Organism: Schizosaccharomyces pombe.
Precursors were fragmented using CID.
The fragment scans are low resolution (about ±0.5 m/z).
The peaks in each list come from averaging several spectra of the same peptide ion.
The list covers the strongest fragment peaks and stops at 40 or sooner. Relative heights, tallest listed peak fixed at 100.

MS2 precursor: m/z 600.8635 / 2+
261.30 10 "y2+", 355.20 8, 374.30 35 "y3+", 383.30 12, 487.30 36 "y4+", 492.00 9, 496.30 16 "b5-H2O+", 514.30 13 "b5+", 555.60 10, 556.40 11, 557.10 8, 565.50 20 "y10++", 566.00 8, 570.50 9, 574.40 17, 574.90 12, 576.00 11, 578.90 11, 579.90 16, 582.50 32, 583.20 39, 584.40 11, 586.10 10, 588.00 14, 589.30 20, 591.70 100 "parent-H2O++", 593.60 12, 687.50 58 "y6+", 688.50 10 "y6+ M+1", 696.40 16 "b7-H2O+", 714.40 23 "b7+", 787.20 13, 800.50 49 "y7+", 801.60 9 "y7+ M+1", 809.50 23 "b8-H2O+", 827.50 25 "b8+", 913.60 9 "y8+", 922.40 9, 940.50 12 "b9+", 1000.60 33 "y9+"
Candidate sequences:
1. AESIISLIINK - 99%
Modifications: none | Elemental formula: C54H97N13O17 | Calculated mass: 1199.7125 Da | Explained intensity: 62%